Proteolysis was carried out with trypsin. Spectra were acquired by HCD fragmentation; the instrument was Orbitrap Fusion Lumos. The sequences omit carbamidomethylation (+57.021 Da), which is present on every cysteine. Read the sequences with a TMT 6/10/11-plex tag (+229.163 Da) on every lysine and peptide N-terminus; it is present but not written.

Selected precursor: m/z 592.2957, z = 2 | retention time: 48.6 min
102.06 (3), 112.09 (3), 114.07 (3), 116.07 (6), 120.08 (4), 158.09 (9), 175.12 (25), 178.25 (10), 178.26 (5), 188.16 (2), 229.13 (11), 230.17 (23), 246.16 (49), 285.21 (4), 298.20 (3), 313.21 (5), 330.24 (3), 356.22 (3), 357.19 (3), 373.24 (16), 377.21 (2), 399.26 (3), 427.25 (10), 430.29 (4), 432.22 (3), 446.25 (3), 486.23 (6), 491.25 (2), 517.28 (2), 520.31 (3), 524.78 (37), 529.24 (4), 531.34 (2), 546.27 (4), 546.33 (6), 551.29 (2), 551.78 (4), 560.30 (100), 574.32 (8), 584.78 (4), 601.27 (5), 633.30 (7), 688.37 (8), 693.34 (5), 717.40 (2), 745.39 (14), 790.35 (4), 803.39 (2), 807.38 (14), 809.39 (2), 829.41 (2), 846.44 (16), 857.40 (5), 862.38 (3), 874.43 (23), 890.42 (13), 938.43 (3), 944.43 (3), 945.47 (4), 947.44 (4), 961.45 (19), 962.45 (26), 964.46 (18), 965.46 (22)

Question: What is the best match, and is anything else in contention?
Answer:
  M(ox)NFNGEAR	0.99

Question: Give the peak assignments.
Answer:
immonium E 102.06
immonium R-NH3 112.09
immonium F 120.08
y1-NH3 158.09
y1 175.12
y2-NH3 229.13
intact tag 230.17
y2 246.16
y3-H2O 357.19
b1 377.21
b2-CH4SO 427.25
y4 432.22
b2 491.25
y5-NH3 529.24
y5 546.27
precursor-CH4SO 2+ 560.30
b3-CH4SO 574.32
b4-CH4SO 688.37
y6 693.34
b5-CH4SO 745.39
y7-NH3 790.35
y7 807.38
b5 809.39
b6-CH4SO 874.43
b6 938.43
b7-CH4SO 945.47